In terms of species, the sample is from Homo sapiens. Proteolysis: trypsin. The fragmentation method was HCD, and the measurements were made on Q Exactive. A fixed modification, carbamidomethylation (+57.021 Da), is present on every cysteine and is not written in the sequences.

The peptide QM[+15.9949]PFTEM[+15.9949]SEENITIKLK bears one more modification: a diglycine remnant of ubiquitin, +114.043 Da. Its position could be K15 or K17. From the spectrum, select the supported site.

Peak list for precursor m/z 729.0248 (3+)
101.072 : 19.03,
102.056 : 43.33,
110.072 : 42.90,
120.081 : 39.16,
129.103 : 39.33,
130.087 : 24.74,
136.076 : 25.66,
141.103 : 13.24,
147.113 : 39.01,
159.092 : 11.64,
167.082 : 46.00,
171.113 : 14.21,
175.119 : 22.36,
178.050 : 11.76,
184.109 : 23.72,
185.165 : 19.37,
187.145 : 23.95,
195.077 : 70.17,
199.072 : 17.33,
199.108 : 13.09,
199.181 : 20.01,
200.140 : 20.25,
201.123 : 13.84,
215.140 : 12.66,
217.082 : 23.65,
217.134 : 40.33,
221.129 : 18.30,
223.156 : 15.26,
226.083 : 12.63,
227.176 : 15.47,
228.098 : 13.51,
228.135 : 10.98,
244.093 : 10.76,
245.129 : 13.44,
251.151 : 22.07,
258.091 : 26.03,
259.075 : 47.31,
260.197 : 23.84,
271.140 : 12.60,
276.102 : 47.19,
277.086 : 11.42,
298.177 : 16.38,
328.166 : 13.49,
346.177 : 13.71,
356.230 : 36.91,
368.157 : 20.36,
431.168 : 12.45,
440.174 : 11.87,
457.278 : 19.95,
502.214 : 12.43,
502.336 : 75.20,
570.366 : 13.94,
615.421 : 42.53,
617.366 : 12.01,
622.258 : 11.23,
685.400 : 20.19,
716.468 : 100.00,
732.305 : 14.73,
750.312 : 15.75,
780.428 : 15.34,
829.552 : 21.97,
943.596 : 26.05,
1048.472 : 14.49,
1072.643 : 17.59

site: K15 | peptide: QM[+15.9949]PFTEM[+15.9949]SEENITIK[+114.0429]LK. Take y1+ at 147.113 and y2+ at 260.197: this evidence fits K15 and not K17.

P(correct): 0.99
Identified fragments:
m/z 716.468: y5+
m/z 502.336: y3+
m/z 259.075: b2-NH3+
m/z 276.102: b2+
m/z 102.056: imm. E
m/z 615.421: y4+
m/z 129.103: y1-H2O+
m/z 120.081: imm. F
m/z 147.113: y1+
m/z 943.596: y7+
m/z 258.091: b2-H2O+
m/z 130.087: y1-NH3+
m/z 260.197: y2+
m/z 829.552: y6+
m/z 457.278: int TIK[+114.0429]
m/z 101.072: a1+
m/z 1072.643: y8+
m/z 750.312: b6+
m/z 732.305: b6-H2O+
m/z 570.366: int ITIK[+114.0429]
m/z 346.177: int PFT
m/z 328.166: int PFT-H2O
m/z 502.214: b4-H2O+
m/z 622.258: int PFTEM[+15.9949]